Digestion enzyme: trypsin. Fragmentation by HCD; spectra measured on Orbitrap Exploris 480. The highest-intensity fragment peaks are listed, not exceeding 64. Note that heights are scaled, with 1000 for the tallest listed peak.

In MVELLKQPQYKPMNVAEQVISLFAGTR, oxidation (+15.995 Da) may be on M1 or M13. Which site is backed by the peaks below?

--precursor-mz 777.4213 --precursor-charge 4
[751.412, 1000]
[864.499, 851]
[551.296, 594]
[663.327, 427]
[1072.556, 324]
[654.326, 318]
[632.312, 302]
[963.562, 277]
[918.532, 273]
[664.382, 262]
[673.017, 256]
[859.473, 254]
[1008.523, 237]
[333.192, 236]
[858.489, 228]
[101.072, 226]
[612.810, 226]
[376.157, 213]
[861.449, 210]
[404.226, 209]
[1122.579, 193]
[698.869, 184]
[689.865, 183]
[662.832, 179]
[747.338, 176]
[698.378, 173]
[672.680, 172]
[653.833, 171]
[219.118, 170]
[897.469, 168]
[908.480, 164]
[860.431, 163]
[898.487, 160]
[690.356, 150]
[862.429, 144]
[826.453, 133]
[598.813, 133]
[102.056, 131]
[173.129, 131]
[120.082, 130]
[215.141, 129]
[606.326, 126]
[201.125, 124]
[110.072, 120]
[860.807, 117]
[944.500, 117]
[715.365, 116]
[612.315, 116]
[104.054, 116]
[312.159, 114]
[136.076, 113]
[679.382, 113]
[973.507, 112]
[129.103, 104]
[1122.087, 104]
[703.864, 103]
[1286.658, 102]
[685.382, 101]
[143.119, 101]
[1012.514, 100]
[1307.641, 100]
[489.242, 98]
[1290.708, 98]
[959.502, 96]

Evidence: b_3+ at 376.157, b_4+ at 489.242 and b_7+ at 858.489. Fits M1. Does not fit M13. The answer is M1, corresponding to M[Oxidation]VELLKQPQYKPMNVAEQVISLFAGTR.

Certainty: 0.99
Marked peaks: 101.072 (Imm-Q) | 102.056 (Imm-E) | 104.054 (Imm-M) | 120.082 (Imm-F) | 136.076 (Imm-Y) | 173.129 (internal-IS-CO) | 201.125 (internal-IS) | 219.118 (a_2+) | 312.159 (b_3-CH4SO+) | 333.192 (y_3+) | 376.157 (b_3+) | 404.226 (y_4+) | 489.242 (b_4+) | 551.296 (y_5+) | 664.382 (y_6+) | 672.680 (b_17+++) | 673.017 (b_17+++ iso1) | 715.365 (b_18+++) | 751.412 (y_7+) | 858.489 (b_7+) | 864.499 (y_8+) | 908.480 (b_15++) | 944.500 (b_25+++) | 963.562 (y_9+) | 1008.523 (b_17++) | 1072.556 (b_18++) | 1122.087 (b_19++) | 1122.579 (b_19++ iso1)